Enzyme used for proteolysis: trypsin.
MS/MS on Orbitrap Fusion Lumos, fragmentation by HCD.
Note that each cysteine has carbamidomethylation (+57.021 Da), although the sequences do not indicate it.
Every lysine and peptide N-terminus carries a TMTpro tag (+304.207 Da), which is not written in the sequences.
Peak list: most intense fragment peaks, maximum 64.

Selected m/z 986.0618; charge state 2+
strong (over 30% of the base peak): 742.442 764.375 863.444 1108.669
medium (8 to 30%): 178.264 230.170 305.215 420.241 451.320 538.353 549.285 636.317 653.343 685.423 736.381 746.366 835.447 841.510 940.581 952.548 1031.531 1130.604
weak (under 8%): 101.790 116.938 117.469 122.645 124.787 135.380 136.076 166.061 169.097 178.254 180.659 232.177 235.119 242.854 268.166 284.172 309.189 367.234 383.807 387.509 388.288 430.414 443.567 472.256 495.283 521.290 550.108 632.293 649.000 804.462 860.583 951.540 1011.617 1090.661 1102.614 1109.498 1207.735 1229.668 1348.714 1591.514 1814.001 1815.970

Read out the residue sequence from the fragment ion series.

Precursor m/z = 986.0618, charge = 2+, neutral mass = 1970.109 Da.

Beginning at water plus a proton (19.018), read the y ions from the C-terminus:
y1 451.320: +432.302 = K(+304.21)
y2 538.353: +87.033 = S
y3 685.423: +147.070 = F
y4 742.442: +57.019 = G
y5 841.510: +99.068 = V
y6 940.581: +99.071 = V
y7 1011.617: +71.036 = A
y8 1108.669: +97.052 = P
y9 1207.735: +99.066 = V
Gap between the last y ion and the whole peptide (MH+): 763.38 = a gap that this step does not resolve

Here is the b series, read from the N-terminus and starting from a proton (1.007):
b1 420.241: +419.234 = D with the terminal +304.21
b2 549.285: +129.044 = E
b3 636.317: +87.032 = S
b4 764.375: +128.058 = Q
b5 863.444: +99.069 = V
b7 1031.531: +168.087 = a gap, perhaps A + P
b8 1130.604: +99.073 = V
b9 1229.668: +99.064 = V

matched_peptide = DESQVPAVVGFSK; calculated_mass = 1970.097 Da.

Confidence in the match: 0.99
Peaks accounted for:
451.320	y(1)
538.353	y(2)
685.423	y(3)
742.442	y(4)
841.510	y(5)
940.581	y(6)
1011.617	y(7)
1108.669	y(8)
1207.735	y(9)
420.241	b(1)
549.285	b(2)
636.317	b(3)
764.375	b(4)
863.444	b(5)
1031.531	b(7)
1130.604	b(8)
1229.668	b(9)
1090.661	y(8)-18
746.366	b(4)-18
521.290	a(2)
736.381	a(4)
835.447	a(5)
1102.614	a(8)
169.097	PA internal
268.166	VPA internal
367.234	VPAV internal
305.215	cleaved tag